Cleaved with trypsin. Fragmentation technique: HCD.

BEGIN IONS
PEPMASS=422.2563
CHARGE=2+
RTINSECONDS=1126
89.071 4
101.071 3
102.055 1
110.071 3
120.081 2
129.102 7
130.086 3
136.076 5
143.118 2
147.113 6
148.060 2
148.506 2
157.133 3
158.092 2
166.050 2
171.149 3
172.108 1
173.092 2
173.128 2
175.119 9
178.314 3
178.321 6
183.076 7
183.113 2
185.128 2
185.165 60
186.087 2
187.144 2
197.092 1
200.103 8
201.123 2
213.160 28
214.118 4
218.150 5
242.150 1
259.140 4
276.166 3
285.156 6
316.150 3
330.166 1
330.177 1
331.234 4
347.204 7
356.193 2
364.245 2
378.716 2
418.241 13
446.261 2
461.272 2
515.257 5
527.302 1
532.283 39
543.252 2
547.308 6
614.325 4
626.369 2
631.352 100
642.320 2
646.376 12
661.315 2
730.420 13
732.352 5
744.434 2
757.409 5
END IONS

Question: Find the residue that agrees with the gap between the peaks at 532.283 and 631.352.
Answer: The separation is 99.069, consistent with valine (V) at residue mass 99.068.

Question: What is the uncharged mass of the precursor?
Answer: Evaluating 2 × (m/z − 1.00728) gives 842.498 Da.

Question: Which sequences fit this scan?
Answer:
* LVVNAATR (confidence 0.99)

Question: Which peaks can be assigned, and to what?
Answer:
- 158.092: y1-NH3
- 173.092: internal AT
- 175.119: y1
- 185.165: a2
- 186.087: internal NA
- 213.160: b2
- 214.118: internal VN
- 259.140: y2-NH3
- 276.166: y2
- 285.156: internal VNA
- 330.177: y3-NH3
- 347.204: y3
- 356.193: internal VNAA
- 418.241: y4
- 515.257: y5-NH3
- 532.283: y5
- 614.325: y6-NH3
- 631.352: y6
- 730.420: y7

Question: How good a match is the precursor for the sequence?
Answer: The calculated m/z comes out at 422.2560, for an error of +0.8 ppm.

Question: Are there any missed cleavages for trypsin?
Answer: There are none.

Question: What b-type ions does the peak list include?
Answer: b2.

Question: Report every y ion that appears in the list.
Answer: y1, y2, y3, y4, y5, y6 and y7.